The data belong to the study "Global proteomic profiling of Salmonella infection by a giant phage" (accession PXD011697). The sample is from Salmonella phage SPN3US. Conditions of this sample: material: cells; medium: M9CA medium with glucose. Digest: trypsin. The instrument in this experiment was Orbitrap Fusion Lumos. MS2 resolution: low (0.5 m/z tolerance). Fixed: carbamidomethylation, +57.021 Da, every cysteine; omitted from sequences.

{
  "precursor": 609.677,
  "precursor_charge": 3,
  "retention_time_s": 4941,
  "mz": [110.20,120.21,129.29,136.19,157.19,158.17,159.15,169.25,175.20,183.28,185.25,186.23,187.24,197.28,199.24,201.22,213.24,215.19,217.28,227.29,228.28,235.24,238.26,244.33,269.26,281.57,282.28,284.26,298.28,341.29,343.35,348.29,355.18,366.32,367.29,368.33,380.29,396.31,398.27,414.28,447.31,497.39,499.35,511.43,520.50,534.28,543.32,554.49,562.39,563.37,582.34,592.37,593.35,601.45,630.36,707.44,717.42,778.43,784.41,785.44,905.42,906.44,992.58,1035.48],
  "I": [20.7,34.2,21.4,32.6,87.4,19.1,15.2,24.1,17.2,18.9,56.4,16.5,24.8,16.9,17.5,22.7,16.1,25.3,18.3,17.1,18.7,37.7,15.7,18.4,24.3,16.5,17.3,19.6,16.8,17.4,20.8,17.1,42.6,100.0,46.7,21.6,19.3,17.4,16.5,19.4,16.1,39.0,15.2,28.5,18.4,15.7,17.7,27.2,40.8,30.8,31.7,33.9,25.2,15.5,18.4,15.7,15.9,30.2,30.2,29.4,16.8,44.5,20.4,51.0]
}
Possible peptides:
1) IEHYLQPGTLLPVPHL (confidence 90%)
PTMs: none
Formula: C87H135N21O22
Share of listed intensity explained: 23%
Cleavages seen: 7 of 15
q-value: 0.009
Fragment assignments: H immonium at 110.20, Y immonium at 136.19, a2 at 215.19, y2 at 269.26, y3-H2O at 348.29, y3 at 366.32, b3 at 380.29, y4-H2O at 447.31, b9-H2O 2+ at 511.43, b9 2+ at 520.50, b4 at 543.32, y5 at 562.39, b6 at 784.41